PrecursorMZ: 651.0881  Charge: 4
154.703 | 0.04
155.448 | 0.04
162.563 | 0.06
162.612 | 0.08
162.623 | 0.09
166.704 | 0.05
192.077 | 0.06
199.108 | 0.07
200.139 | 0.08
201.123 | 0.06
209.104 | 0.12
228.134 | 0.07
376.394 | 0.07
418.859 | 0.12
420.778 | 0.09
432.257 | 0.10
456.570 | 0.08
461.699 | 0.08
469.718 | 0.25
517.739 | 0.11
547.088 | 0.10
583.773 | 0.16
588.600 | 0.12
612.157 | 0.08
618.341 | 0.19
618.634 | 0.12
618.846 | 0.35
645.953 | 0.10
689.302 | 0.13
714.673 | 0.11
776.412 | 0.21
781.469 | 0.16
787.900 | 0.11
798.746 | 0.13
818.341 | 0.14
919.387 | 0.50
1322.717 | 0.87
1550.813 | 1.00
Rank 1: AHKDELEDIDISPDNKHIVTVGR
How sure: 0.90
Precursor mass error: +1.5 ppm
Explained intensity: 48%
Cleavages seen: 8 of 22
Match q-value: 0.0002
Order taken from the database: A1-H2, K3-D8, P13-K16, H17-V19, T20-R23
Fragment ions: int. IS = 201.123, b2 = 209.104, y4 = 432.257, b8^2+ = 469.718, b9-17^2+ = 517.739, b10^2+ = 583.773, y11^2+ = 618.341, y7 = 781.469, y12 = 1322.717, y14 = 1550.813

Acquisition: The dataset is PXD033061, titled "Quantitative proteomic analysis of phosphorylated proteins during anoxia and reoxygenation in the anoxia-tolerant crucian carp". Source species: Carassius carassius. The sample: material: brain; extract: phosphopeptides (TiO2 enrichment). For digestion, trypsin was used. Instrument for these spectra: Q Exactive.